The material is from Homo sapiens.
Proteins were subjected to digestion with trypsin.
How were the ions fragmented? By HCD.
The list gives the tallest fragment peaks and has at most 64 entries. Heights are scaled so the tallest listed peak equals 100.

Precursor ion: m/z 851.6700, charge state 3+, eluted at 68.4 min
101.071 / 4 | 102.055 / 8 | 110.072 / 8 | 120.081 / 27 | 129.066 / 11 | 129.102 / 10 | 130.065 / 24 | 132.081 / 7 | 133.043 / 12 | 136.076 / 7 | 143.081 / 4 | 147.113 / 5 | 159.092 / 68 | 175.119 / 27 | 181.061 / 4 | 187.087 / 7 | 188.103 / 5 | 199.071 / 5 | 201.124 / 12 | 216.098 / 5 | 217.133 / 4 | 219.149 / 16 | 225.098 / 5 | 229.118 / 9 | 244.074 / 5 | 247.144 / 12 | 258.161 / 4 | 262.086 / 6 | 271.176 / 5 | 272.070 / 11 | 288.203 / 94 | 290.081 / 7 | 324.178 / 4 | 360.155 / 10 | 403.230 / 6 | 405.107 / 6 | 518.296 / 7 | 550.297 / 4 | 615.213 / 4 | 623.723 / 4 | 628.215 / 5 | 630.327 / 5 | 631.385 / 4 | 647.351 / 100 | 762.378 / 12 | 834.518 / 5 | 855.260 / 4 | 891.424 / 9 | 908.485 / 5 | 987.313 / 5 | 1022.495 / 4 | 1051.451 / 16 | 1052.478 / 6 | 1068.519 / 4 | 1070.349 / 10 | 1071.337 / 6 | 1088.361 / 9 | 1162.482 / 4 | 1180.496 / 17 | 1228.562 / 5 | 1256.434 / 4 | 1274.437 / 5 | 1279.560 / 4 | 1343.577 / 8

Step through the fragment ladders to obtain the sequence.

The 3+ precursor ion, m/z 851.6700, has neutral mass 2551.988 Da.

y ladder, starting at 19.018 for water plus a proton, read from the C-terminus:
y1 175.119: +156.101 = R
y2 288.203: +113.084 = L/I
y3 403.230: +115.027 = D
y4 550.297: +147.067 = F
y5 647.351: +97.054 = P
y6 762.378: +115.027 = D
y7 891.424: +129.046 = E
y8 1051.451: +160.027 = C(+57.02)
y9 1180.496: +129.045 = E
y10 1279.560: +99.064 = V
Step from the final y ion to the whole peptide (MH+): 1273.44 = a gap of unknown composition

Take a proton (1.007) as the start and read the b series from the N-terminus:
b2 216.098: +215.091 = maybe N + T, or Q + S; order not shown
b? 628.215: +412.117 = a gap of unknown composition
b? 987.313: +359.098 = a gap of unknown composition
b? 1088.361: +101.048 = T
b? 1274.437: +186.076 = W

Result: <gap 215.091><gap 412.117><gap 359.098>TWVEC(+57.02)EDPFDLR, incomplete where a mass is shown. Mass does not tell L from I, so L stands for either.

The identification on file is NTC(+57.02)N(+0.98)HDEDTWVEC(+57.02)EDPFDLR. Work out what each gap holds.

NT accounts for the 215.091 gap (calc. 215.091).
C(+57.02)N(+0.98)H accounts for the 412.117 gap (calc. 412.117).
DED accounts for the 359.098 gap (calc. 359.096).
Its calculated mass is 2551.986 Da, and the precursor gives 2551.988.

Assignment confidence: probable
Alternative assignments: N(+0.98)TC(+57.02)NHDEDTWVEC(+57.02)EDPFDLR, outside chance
Peak annotations, taking the likeliest candidate: 647.351 [y_5], 288.203 [y_2], 159.092 [W immonium], 120.081 [F immonium], 175.119 [y_1], 1180.496 [y_9], 1051.451 [y_8], 133.043 [C(cam) immonium], 201.124 [internal VE-CO], 762.378 [y_6], 272.070 [internal EC(+57.02)-H2O], 1070.349 [b_9-H2O], 360.155 [internal DPF], 1088.361 [b_9], 891.424 [y_7], 229.118 [internal VE], 110.072 [H immonium], 102.055 [E immonium], 290.081 [internal EC(+57.02)], 405.107 [internal C(+57.02)ED], 262.086 [internal TC(+57.02)], 1071.337 [b_9-NH3], 403.230 [y_3], 244.074 [internal TC(+57.02)-H2O], 216.098 [b_2], 1274.437 [b_10], 628.215 [b_5], 271.176 [y_2-NH3], 199.071 [b_2-NH3], 188.103 [a_2], 630.327 [y_5-NH3], 987.313 [b_8], 855.260 [b_7-NH3], 550.297 [y_4], 1162.482 [y_9-H2O], 1279.560 [y_10], 1256.434 [b_10-H2O], 324.178 [y_5^2]